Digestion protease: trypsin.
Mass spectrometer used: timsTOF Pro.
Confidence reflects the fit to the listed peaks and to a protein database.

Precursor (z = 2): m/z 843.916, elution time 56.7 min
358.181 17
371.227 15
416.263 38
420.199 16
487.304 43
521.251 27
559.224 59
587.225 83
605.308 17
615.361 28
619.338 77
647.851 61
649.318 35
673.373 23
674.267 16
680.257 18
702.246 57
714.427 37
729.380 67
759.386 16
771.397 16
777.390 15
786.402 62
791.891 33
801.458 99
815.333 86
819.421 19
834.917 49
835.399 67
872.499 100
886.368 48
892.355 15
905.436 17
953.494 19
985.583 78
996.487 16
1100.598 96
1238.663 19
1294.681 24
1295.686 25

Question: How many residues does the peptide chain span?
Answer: It has 15 residues.

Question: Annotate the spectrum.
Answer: y(3) (416.26) | y(4) (487.30) | y(5) (615.36) | y(6) (714.43) | y(7) (801.46) | y(8) (872.50) | y(9) (985.58) | y(10) (1100.60) | y(11) 2+ (619.34) | y(12) (1294.68) | y(12) 2+ (647.85) | y(13) 2+ (729.38) | y(14) 2+ (786.40) | b(5) (587.23) | b(6) (702.25) | b(7) (815.33) | b(8) (886.37) | y(14)-H2O 2+ (777.39) | a(5) (559.22) | prec-H2O 2+ (834.92) | prec-NH3 2+ (835.40) | int LASV (371.23) | y(12) isotope (1295.69)

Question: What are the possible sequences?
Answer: DNYGHDLASVQALQR
Certainty: 0.99

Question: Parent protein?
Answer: Spectrin alpha chain, non-erythrocytic 1 (SPTAN1, Q13813), residues 1259 to 1273.

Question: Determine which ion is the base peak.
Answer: Ion: y(8). m/z: 872.499. Corresponds to the last 8 residues (ASVQALQR), charge 1+.